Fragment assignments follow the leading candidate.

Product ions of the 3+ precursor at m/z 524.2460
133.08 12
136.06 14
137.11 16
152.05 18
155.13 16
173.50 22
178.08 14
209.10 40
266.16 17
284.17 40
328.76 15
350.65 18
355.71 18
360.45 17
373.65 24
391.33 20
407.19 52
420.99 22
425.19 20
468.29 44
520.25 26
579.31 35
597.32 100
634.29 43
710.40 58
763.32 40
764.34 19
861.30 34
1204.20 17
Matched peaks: 155.13 (y1 +K(+8)); 284.17 (y2 +E); 468.29 (y4 +AL); 597.32 (y5 +E); 710.40 (y6 +L); 355.71 (y6 2+); 209.10 (b2 +AH); 861.30 (b7); 137.11 (y1-H2O); 266.16 (y2-H2O); 579.31 (y5-H2O); 520.25 (b5-H3PO4); 634.29 (b6-H3PO4); 763.32 (b7-H3PO4); 764.34 (b7-H3PO4 iso1)
Sequence: AHLS(ph)ENELEALEK(+8)
Conf.: 99%
Elemental formula: C57[13C]6H104N15[15N]2O27P
Theoretical neutral mass: 1569.7167 Da
Error: -0.3 ppm
Share of listed intensity explained: 66%
Order not shown by the fragments: A1-H2, L3-E7, A10-L11

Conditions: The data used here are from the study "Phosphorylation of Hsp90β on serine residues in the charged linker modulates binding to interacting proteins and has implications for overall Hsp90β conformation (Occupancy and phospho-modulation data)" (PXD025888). The sample was sourced from Homo sapiens. Tandem mass spectra were obtained on Orbitrap Fusion.